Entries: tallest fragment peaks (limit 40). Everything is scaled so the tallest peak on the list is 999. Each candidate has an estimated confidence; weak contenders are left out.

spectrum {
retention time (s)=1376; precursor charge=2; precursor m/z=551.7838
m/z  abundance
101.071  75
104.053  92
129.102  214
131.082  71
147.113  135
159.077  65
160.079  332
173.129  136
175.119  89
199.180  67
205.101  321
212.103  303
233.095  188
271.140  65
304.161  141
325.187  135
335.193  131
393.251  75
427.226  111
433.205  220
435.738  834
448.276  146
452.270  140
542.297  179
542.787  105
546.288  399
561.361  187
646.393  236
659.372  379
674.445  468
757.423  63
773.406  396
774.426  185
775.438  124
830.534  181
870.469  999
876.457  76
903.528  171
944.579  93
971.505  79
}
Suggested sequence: MTPNIIEER (0.99)
Modified residues: none
Chemical formula: C46H79N13O16S
Mass error: +3.8 ppm
Share of listed intensity explained: 50%
Cleavages seen: 6 of 8
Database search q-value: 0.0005
Protein match: ATP-dependent Clp protease proteolytic subunit (clpP, F0RD59)
Position in protein: 34-42
Fragment assignments:
- M immonium, 104.053
- y1, 175.119
- a2, 205.101
- int(PN), 212.103
- b2, 233.095
- y2, 304.161
- int(PNI), 325.187
- y7-17^2, 427.226
- y3, 433.205
- y7^2, 435.738
- y4, 546.288
- y5, 659.372
- y7, 870.469

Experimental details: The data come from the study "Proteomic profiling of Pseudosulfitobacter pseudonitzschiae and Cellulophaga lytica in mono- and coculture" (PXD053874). Organisms in this study: Cellulophaga lytica and Pseudosulfitobacter pseudonitzschiae. Experimental condition: material: cells from agar colonies; medium: RMAR agar (1.2% agar). Protease: trypsin. Instrument: Orbitrap Exploris 480 (fragmentation by HCD).